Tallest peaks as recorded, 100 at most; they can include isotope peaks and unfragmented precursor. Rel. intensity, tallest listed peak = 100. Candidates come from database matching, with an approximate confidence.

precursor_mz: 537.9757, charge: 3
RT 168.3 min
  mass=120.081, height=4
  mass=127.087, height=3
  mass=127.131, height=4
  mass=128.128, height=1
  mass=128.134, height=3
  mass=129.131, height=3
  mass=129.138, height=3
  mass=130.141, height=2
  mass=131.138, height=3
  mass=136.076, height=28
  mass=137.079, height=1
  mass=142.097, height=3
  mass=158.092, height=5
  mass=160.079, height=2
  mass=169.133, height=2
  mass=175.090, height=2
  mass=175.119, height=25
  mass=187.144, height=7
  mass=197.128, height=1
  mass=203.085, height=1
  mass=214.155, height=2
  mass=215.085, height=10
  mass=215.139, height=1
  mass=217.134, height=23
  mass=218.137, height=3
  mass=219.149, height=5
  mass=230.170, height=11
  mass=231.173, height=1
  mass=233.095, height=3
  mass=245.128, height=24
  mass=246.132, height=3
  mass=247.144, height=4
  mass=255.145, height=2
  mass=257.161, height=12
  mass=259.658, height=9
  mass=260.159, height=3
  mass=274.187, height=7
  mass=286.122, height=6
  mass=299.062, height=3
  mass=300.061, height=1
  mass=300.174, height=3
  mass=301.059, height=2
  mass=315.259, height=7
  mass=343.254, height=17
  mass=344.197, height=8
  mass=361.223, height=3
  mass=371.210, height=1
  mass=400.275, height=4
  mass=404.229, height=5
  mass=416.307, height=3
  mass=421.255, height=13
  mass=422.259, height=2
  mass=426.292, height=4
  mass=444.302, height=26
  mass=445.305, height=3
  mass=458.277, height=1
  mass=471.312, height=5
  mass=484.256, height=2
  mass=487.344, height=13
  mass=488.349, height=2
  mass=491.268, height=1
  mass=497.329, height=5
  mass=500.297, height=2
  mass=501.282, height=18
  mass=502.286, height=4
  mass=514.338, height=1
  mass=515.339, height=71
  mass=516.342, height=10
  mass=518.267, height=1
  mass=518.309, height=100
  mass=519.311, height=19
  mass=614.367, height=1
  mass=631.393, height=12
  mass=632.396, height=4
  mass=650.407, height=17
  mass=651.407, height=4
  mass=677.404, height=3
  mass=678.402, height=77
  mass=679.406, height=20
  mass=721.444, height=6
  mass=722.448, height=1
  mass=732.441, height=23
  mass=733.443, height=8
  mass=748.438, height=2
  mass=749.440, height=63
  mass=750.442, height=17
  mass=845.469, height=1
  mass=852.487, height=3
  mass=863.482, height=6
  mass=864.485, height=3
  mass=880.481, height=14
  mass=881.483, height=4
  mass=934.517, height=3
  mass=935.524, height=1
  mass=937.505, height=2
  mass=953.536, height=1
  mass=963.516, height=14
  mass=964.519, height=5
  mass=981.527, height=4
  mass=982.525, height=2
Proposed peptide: [TMT6plex]-LTAYAMTIPFVR
Confidence in the match: secure
Other possibilities: nothing close
Modifications: a TMT 6/10/11-plex tag on the N-terminus | Calculated monoisotopic mass: 1610.9057 Da | Intensity explained: 94% | Backbone bonds with an ion: 11 of 11 | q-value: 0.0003 | Protein: Trifunctional enzyme subunit alpha, mitochondrial (HADHA, P40939) | Species: Homo sapiens | Stretches of unproven order: none
Ion assignments:
y1+	175.119
y2+	274.187
y3+	421.255
y4+	518.309
y4++	259.658
y5+	631.393
y6+	732.441
y7+	863.482
y8+	934.517
b1+	343.254
b2+	444.302
b3+	515.339
b4+	678.402
b5+	749.440
b6+	880.481
b7+	981.527
y1-NH3+	158.092
y2-NH3+	257.161
y3-NH3+	404.229
y4-H2O+	500.297
y4-NH3+	501.282
y5-NH3+	614.367
y7-H2O+	845.469
b2-H2O+	426.292
b3-H2O+	497.329
b7-H2O+	963.516
a1+	315.259
a2+	416.307
a3+	487.344
a4+	650.407
a5+	721.444
a6+	852.487
a7+	953.536
internal AM-CO	175.090
internal TI-CO	187.144
internal TI-H2O	197.128
internal AM	203.085
internal MT-H2O	215.085
internal TI	215.139
internal PF-CO	217.134
internal FV-CO	219.149
internal MT	233.095
internal PF	245.128
internal FV	247.144
internal PFV	344.197
immonium F	120.081
immonium Y	136.076
cleaved tag	230.170
reporter	127.131
reporter	128.128
reporter	128.134
reporter	129.131
reporter	129.138
reporter	130.141
reporter	131.138
immonium Y isotope	137.079
internal PF-CO isotope	218.137
cleaved tag isotope	231.173
internal PF isotope	246.132
y4++ isotope	260.159
y3+ isotope	422.259
b2+ isotope	445.305
a3+ isotope	488.349
y4-NH3+ isotope	502.286
b3+ isotope	516.342
y4+ isotope	519.311
y5+ isotope	632.396
a4+ isotope	651.407
b4+ isotope	679.406
a5+ isotope	722.448
y6+ isotope	733.443
b5+ isotope	750.442
y7+ isotope	864.485
b6+ isotope	881.483
y8+ isotope	935.524
b7-H2O+ isotope	964.519
b7+ isotope	982.525

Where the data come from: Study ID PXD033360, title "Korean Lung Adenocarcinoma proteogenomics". Sample organism: Homo sapiens. Experimental condition: material: lung tissue; clinical group: never-smoker lung adenocarcinoma without EGFR or ALK alteration; extract: tryptic peptides, high-pH reversed-phase fraction, global proteome; fraction: 6. Peptides were generated by digestion with trypsin. Instrument = Q Exactive; fragmentation = HCD.